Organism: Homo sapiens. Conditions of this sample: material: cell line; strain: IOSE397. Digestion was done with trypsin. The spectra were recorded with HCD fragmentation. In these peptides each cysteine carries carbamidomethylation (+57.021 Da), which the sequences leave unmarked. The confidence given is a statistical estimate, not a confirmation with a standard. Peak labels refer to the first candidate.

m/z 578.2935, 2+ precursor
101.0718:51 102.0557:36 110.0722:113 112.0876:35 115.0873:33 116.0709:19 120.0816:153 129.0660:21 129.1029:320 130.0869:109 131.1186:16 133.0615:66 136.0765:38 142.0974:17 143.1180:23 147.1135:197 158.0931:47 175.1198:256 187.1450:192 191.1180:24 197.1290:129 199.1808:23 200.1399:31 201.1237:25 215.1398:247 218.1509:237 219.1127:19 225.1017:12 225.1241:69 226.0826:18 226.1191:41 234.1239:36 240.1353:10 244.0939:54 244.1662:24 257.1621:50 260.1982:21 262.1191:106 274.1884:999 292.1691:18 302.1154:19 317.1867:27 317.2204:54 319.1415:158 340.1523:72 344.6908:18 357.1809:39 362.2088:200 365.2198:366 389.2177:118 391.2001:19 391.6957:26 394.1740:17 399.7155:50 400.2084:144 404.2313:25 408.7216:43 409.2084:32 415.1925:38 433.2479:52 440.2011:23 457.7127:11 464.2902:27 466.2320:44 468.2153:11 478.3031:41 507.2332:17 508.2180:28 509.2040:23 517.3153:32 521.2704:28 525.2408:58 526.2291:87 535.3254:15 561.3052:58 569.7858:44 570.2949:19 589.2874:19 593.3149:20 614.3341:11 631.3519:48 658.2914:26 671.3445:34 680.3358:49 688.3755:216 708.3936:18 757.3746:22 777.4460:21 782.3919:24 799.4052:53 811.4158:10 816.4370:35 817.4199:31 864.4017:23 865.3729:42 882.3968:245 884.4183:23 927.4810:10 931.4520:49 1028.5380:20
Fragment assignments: 175.1198 (y1 +R); 274.1884 (y2 +V); 389.2177 (y3 +D); 517.3153 (y4 +K); 631.3519 (y5 +N); 688.3755 (y6 +G); 344.6908 (y6^2); 816.4370 (y7 +Q); 408.7216 (y7^2); 931.4520 (y8 +D); 466.2320 (y8^2); 225.1241 (b2 +[Gln->pyro-Glu]-QL); 340.1523 (b3 +D); 468.2153 (b4 +Q); 525.2408 (b5 +G); 882.3968 (b8 +NKD); 158.0931 (y1-NH3); 257.1621 (y2-NH3); 614.3341 (y5-NH3); 671.3445 (y6-NH3); 799.4052 (y7-NH3); 399.7155 (y7-H2O^2); 400.2084 (y7-NH3^2); 457.7127 (y8-NH3^2); 864.4017 (b8-H2O); 865.3729 (b8-NH3); 197.1290 (a2); 569.7858 (precursor-NH3^2); 244.0939 (int. DQ); 357.1809 (int. LDQ); 415.1925 (int. GNKD); 101.0718 (Q immonium); 112.0876 (R-NH3 immonium)
Proposed sequence: [Gln->pyro-Glu]-QLDQGNKDVR
Match confidence: 0.99
Molecular formula: C47H78N16O18
Theoretical neutral mass: 1154.5680 Da
Error: +3.8 ppm
Bond coverage: 8 of 9
Species: Homo sapiens
Precursor neutral mass: 1154.572 Da